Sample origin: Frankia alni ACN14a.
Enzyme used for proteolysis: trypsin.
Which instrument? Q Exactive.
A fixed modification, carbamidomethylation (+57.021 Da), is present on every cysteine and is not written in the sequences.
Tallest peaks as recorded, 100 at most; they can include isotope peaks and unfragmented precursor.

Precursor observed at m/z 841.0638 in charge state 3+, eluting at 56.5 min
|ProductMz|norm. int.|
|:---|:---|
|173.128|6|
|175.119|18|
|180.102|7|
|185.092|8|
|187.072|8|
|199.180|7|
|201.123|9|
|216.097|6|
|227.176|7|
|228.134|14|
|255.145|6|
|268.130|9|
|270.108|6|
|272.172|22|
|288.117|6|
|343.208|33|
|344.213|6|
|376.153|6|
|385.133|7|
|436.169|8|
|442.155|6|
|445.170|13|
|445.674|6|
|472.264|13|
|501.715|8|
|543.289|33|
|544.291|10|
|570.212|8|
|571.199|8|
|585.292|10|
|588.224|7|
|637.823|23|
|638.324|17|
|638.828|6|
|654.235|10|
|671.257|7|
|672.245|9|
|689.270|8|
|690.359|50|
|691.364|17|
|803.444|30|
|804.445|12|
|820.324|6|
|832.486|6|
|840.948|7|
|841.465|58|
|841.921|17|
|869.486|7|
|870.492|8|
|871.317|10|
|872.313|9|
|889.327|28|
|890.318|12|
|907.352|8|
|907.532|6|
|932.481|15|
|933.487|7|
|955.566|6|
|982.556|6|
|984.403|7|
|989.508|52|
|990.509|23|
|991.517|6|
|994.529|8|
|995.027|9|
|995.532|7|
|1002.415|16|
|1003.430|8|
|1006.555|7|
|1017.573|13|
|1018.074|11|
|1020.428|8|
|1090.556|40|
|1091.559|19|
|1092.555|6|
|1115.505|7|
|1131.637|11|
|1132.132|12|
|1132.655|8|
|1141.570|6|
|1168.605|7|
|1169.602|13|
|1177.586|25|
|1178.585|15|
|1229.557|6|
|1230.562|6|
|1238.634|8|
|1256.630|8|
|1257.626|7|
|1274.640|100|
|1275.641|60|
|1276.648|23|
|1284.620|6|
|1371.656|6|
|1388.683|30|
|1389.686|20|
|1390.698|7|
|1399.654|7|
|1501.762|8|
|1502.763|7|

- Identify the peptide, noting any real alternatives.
  QSADGETMSILNPSTGELFAEAPR - firm, 99%

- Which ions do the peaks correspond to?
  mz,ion
175.119,y1
272.172,y2
343.208,y3
543.289,y5
690.359,y6
803.444,y7
932.481,y8
989.508,y9
1090.556,y10
1177.586,y11
1274.640,y12
637.823,y12 2+
1388.683,y13
1501.762,y14
216.097,b2
588.224,b6
689.270,b7
820.324,b8
907.352,b9
1020.428,b10
255.145,y2-NH3
1256.630,y12-H2O
1371.656,y13-NH3
270.108,b3-NH3
385.133,b4-NH3
442.155,b5-NH3
570.212,b6-H2O
571.199,b6-NH3
671.257,b7-H2O
672.245,b7-NH3
889.327,b9-H2O
890.318,b9-NH3
1002.415,b10-H2O
1115.505,b11-H2O
1229.557,b12-H2O
173.128,int. SI-CO
185.092,int. PS
187.072,int. AD
199.180,int. IL-CO
201.123,int. SI
227.176,int. IL
228.134,int. LN
288.117,int. GET
585.292,int. PSTGEL
344.213,y3 iso1
544.291,y5 iso1
638.324,y12 2+ iso1
638.828,y12 2+ iso2
691.364,y6 iso1
804.445,y7 iso1
933.487,y8 iso1
990.509,y9 iso1
991.517,y9 iso2
1091.559,y10 iso1
1092.555,y10 iso2
1178.585,y11 iso1
1230.562,b12-H2O iso1
1257.626,y12-H2O iso1
1275.641,y12 iso1
1276.648,y12 iso2
1389.686,y13 iso1
1390.698,y13 iso2
1502.763,y14 iso1

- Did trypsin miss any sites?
  It has none.